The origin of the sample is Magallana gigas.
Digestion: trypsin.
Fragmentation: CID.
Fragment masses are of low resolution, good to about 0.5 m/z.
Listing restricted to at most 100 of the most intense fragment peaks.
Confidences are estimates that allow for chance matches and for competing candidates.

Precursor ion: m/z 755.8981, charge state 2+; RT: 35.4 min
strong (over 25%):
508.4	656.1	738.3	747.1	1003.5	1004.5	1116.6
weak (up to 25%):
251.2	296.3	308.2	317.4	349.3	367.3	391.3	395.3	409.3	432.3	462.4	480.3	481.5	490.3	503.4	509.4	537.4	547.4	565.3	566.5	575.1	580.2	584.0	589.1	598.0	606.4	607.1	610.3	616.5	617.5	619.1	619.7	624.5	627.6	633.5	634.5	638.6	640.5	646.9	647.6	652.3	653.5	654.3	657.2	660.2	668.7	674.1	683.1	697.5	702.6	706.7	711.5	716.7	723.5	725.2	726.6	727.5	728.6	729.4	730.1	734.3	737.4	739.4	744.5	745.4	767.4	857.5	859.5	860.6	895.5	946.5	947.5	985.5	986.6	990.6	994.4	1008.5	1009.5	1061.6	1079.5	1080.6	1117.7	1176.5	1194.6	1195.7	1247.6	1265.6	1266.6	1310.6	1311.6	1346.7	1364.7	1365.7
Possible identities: {"VTGHLGSDQLADAVK": "99%"}
Modified residues: none; Elemental formula: C64H107N19O23; Precursor error: +1.9 ppm; Intensity explained: 77%; Source protein: Malate dehydrogenase, mitochondrial (CGI_10015004, K1R4Z3); Location: 19-33; Taxon: Magallana gigas; Residues whose order the peaks leave open: none
Peak identities: y3 (317.4); a4 (367.3); b4 (395.3); y4 (432.3); a5 (480.3); b5-H2O (490.3); y5 (503.4); b5 (508.4); b5 13C (509.4); b6-H2O (547.4); b6 (565.3); b6 13C (566.5); y6 (616.5); y6 13C (617.5); y12^2+ (627.6); b13^2+ (633.5); b7 (652.3); y13^2+ (656.1); y14^2+ (706.7); y7 (744.5); y7 13C (745.4); prec-H2O^2+ (747.1); b8 (767.4); y8 (859.5); y8 13C (860.6); b9 (895.5); y9 (946.5); y9 13C (947.5); y10-H2O (985.5); y10-H2O 13C (986.6); b10-H2O (990.6); y10 (1003.5); y10 13C (1004.5); b10 (1008.5); b10 13C (1009.5); b11-H2O (1061.6); b11 (1079.5); b11 13C (1080.6); y11 (1116.6); y11 13C (1117.7); b12 (1194.6); b12 13C (1195.7); b13-H2O (1247.6); b13 (1265.6); b13 13C (1266.6); y13 (1310.6); y13 13C (1311.6); b14-H2O (1346.7); b14 (1364.7); b14 13C (1365.7)